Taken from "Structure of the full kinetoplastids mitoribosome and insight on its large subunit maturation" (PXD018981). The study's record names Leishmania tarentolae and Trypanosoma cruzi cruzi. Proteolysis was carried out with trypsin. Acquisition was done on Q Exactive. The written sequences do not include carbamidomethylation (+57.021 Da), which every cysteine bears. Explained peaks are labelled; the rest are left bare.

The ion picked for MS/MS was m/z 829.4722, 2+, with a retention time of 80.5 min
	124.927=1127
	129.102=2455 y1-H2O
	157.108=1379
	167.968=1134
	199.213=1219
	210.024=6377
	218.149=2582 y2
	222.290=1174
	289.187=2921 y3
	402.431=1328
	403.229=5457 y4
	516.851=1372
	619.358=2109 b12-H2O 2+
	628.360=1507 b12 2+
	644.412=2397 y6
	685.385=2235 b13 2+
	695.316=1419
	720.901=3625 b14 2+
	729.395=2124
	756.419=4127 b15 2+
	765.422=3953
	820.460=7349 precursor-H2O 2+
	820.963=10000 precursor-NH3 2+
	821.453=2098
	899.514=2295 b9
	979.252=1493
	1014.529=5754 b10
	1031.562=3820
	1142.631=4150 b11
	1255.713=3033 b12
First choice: RPFTGGLGLDKINAAK (secure, 99%)
Modified residues: none; Elemental formula: C74H124N22O21; Precursor error: -0.8 ppm; Share of listed intensity explained: 67%; Backbone bonds with an ion: 7 of 15; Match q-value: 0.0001